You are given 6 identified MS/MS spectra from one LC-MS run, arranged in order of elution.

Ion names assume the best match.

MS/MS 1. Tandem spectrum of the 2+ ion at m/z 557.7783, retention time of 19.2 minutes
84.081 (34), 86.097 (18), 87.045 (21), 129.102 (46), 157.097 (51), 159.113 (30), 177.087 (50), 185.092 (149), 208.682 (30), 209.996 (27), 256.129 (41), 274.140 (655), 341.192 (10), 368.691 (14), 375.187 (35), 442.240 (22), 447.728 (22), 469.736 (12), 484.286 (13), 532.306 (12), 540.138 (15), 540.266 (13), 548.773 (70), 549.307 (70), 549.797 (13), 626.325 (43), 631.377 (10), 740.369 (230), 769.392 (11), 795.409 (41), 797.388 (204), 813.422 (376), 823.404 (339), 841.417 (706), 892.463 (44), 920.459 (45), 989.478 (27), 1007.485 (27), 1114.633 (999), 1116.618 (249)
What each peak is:
- y(2)+, 177.087
- y(3)+, 274.140
- y(4)+, 375.187
- b(2)+, 185.092
- b(3)+, 341.192
- b(4)+, 442.240
- b(6)+, 626.325
- b(7)+, 740.369
- b(8)+, 841.417
- b(9)++, 469.736
- y(3)-H2O+, 256.129
- b(8)-H2O+, 823.404
- b(9)-H2O+, 920.459
- b(10)-H2O+, 1007.485
- a(2)+, 157.097
- a(8)+, 813.422
- prec-H2O++, 548.773
Assignment: SPRTPSNTPSA [firm]
Theoretical neutral mass: 1113.5415 Da
Mass error: +0.5 ppm
Measured neutral mass: 1113.542 Da
Stretches of unproven order: S1-P2, P5-S6, S10-A11

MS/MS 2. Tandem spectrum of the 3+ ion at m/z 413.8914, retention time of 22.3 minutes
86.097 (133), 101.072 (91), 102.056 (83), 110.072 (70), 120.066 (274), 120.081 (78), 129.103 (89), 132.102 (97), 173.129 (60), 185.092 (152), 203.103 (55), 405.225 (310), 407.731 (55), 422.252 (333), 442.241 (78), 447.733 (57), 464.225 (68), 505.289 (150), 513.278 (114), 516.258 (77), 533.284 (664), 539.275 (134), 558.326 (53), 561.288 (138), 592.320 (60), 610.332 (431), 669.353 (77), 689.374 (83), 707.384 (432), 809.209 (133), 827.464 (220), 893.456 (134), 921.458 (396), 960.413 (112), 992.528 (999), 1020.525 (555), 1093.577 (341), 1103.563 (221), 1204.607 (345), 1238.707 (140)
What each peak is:
- y(4)+, 442.241
- y(5)+, 513.278
- y(6)+, 610.332
- y(7)+, 707.384
- b(3)+, 405.225
- b(4)+, 533.284
- y(1)-H2O+, 129.103
- y(6)-H2O+, 592.320
- y(7)-H2O+, 689.374
- b(4)-NH3+, 516.258
- a(4)+, 505.289
- internal PATGH, 464.225
- immonium Q, 101.072
- immonium H, 110.072
- immonium F, 120.081
Assignment: RTFQPPATGHK [firm]
Theoretical neutral mass: 1238.6520 Da
Mass error: +0.3 ppm
Measured neutral mass: 1238.652 Da
Stretches of unproven order: R1-F3, T8-K11

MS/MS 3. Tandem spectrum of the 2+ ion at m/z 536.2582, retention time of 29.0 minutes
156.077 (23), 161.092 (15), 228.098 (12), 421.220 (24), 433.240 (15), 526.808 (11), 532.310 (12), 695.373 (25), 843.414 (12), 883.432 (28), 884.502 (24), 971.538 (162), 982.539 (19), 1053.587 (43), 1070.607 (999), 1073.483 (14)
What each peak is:
- y(4)+, 433.240
- y(5)+, 532.310
- y(6)+, 695.373
- y(8)+, 883.432
- b(3)-H2O+, 228.098
- a(2)+, 161.092
Assignment: STGMYVANTK [good]
Theoretical neutral mass: 1070.5066 Da
Mass error: -4.5 ppm
Measured neutral mass: 1070.502 Da
Stretches of unproven order: S1-T2, G3-M4, A7-K10

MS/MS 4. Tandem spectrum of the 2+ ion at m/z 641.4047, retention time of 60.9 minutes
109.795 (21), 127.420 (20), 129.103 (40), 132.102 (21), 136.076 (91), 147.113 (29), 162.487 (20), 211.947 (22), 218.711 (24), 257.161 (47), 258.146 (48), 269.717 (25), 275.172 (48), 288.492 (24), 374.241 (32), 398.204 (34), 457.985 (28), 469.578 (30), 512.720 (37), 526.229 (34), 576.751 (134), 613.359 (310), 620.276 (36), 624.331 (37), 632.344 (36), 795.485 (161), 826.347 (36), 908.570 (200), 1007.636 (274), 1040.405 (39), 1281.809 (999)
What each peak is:
- y(1)+, 147.113
- y(2)+, 275.172
- y(3)+, 374.241
- b(7)+, 795.485
- b(8)+, 908.570
- b(9)+, 1007.636
- y(1)-H2O+, 129.103
- y(2)-H2O+, 257.161
- y(2)-NH3+, 258.146
- prec+, 1281.809
Assignment: ALRNINLIVQK [good]
Theoretical neutral mass: 1280.7929 Da
Mass error: +1.6 ppm
Measured neutral mass: 1280.795 Da
Stretches of unproven order: A1-L7

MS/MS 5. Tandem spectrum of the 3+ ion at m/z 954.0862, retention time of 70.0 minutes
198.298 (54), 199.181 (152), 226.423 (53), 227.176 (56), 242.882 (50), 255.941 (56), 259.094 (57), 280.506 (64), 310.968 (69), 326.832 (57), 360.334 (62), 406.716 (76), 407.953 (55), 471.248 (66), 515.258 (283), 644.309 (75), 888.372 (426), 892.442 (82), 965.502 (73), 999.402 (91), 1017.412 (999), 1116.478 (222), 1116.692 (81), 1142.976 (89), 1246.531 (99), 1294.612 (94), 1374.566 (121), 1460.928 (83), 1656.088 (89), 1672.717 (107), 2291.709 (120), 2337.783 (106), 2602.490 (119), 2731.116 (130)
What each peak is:
- y(5)+, 515.258
- y(8)+, 888.372
- y(9)+, 1017.412
- y(10)+, 1116.478
- y(12)+, 1374.566
- b(2)+, 227.176
- b(4)+, 471.248
- y(9)-H2O+, 999.402
- a(2)+, 199.181
- internal EE, 259.094
Assignment: ILEDLKEEEEEEEEVEDEEGGPRE [good]
Theoretical neutral mass: 2859.2305 Da
Mass error: +2.2 ppm
Measured neutral mass: 2859.237 Da
Stretches of unproven order: E3-D4, L5-E12, D17-E19, G20-E24

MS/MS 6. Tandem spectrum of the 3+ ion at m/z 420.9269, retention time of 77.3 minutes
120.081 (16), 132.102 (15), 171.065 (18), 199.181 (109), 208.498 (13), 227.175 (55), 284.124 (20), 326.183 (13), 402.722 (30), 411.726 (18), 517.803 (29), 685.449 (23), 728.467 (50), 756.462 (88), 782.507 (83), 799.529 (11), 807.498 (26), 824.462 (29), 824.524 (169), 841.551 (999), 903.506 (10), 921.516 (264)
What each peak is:
- y(3)+, 326.183
- y(8)+, 824.462
- y(9)+, 921.516
- y(10)++, 517.803
- b(2)+, 227.175
- b(8)+, 807.498
- y(9)-H2O+, 903.506
- a(2)+, 199.181
- internal PGE, 284.124
Assignment: LLLPGELAKHAV [good]
Theoretical neutral mass: 1259.7602 Da
Mass error: -1.0 ppm
Measured neutral mass: 1259.759 Da
Stretches of unproven order: G5-A8, H10-V12

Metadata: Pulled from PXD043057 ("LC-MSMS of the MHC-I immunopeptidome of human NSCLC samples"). Derived from Homo sapiens. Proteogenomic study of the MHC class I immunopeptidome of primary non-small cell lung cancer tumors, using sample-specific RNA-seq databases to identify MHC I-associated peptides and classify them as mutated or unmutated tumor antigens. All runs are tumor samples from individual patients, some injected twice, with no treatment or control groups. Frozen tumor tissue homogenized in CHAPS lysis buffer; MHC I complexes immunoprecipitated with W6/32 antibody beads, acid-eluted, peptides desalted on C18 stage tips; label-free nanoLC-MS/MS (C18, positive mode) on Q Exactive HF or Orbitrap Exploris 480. Sample conditions: material: lung tumor tissue; clinical group: non-small cell lung carcinoma; extract: MHC class I immunoprecipitation (W6/32), eluted peptides. Keep in mind that nobody digested this sample with a protease before measuring it.